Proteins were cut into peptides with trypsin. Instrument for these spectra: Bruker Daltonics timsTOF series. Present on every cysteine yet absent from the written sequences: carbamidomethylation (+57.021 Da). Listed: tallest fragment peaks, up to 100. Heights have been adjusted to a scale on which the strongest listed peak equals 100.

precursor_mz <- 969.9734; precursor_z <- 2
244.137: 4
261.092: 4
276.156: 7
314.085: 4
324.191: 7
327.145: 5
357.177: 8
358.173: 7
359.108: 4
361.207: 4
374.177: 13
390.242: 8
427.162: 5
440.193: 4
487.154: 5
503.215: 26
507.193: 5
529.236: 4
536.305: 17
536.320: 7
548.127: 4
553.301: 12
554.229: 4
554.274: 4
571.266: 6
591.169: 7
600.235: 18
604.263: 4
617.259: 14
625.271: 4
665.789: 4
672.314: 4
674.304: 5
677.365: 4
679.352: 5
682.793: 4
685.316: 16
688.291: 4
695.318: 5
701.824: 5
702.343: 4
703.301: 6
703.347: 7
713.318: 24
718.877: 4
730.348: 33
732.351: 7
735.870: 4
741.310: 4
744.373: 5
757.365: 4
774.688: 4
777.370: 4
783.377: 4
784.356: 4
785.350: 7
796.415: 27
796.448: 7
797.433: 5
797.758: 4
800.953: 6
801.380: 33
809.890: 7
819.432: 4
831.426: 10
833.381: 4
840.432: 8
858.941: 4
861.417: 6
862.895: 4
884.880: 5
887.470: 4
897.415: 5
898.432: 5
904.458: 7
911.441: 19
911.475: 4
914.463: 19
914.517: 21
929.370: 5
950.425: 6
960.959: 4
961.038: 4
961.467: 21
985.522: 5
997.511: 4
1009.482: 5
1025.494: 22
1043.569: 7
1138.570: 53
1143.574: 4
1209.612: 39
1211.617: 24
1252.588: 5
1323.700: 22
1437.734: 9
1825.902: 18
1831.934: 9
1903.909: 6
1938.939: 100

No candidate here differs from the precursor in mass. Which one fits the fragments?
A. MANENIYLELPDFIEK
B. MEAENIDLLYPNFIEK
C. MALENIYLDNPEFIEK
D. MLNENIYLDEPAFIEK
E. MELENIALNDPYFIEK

E, MELENIALNDPYFIEK. Ion matches (b and y): 3 for A, 5 for B, 3 for C, 3 for D and 16 for E.

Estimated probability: 0.99
Peak labels: 261.092 b2, 276.156 y2, 357.177 internal LEN, 374.177 b3, 503.215 b4, 536.305 y4, 600.235 b5-NH3, 617.259 b5, 702.343 a6, 713.318 b6-NH3, 718.877 y12^2, 730.348 b6, 783.377 b7-H2O, 784.356 b7-NH3, 796.415 y6, 801.380 b7, 831.426 y14-NH3^2, 904.458 y15^2, 911.441 y7, 914.463 b8, 960.959 precursor-H2O^2, 961.467 precursor-NH3^2, 1025.494 y8, 1138.570 y9, 1209.612 y10, 1938.939 precursor